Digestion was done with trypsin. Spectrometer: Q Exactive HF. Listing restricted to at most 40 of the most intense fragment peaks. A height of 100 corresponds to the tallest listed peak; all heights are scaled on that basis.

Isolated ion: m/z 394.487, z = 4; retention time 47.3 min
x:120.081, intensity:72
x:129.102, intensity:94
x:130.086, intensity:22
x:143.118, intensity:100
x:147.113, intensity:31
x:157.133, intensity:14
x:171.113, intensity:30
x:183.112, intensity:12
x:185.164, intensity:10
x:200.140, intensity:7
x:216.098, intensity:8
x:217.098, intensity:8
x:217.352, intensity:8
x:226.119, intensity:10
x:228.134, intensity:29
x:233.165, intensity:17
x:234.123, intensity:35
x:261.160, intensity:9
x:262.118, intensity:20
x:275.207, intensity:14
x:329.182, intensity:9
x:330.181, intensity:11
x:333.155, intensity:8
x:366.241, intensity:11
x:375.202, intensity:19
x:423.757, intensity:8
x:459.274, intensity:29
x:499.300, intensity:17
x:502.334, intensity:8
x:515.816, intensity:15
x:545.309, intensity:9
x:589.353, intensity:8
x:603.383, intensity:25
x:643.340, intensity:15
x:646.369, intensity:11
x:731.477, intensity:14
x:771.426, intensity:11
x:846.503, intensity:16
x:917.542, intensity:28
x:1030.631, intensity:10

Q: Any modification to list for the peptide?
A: Negative.

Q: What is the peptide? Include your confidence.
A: AVINFLADKTNLKK
Est. probability: 99%

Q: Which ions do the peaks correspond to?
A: y1 147.11, y2 275.21, y4 502.33, y5 603.38, y6 731.48, y6(2+) 366.24, y7 846.50, y7(2+) 423.76, y8 917.54, y8(2+) 459.27, y9 1030.63, y9(2+) 515.82, y10(2+) 589.35, y11(2+) 646.37, b2 171.11, b5 545.31, y1-H2O 129.10, y1-NH3 130.09, a2 143.12, internal IN-CO 200.14, internal TN 216.10, internal IN 228.13, internal FL-CO 233.17, internal NF-CO 234.12, internal FL 261.16, internal NF 262.12, internal TNL 329.18, internal INF 375.20, F immonium 120.08

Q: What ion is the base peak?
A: Peak at m/z 143.118, assigned a2: the first 2 residues (AV), charge 1+, minus CO.